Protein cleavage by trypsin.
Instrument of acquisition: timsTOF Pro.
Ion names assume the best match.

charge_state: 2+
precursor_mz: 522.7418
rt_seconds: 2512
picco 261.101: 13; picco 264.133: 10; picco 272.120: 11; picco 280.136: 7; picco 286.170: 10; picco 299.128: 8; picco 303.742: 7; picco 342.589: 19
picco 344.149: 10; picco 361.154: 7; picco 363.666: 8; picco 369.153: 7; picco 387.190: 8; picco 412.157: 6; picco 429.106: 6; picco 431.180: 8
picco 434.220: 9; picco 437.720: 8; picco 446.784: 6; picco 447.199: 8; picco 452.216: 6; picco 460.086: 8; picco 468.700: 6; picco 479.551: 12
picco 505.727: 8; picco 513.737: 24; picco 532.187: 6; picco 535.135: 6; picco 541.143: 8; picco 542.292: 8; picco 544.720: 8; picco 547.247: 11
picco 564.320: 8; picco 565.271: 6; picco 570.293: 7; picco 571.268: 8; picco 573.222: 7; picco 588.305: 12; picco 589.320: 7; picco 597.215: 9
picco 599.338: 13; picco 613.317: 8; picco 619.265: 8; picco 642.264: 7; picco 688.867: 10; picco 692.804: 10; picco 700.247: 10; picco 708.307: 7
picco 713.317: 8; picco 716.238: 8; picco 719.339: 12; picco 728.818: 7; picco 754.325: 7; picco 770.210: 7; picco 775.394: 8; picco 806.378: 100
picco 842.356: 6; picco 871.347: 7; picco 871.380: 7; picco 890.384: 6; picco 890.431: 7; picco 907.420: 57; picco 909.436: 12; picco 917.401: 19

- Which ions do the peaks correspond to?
  - y5, 588.305
- y6 +M, 719.339
- y7 +S, 806.378
- y8 +T, 907.420
- y5-H2O, 570.293
- parent-H2O++, 513.737

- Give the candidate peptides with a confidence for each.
  - HTSMQVADR (0.98)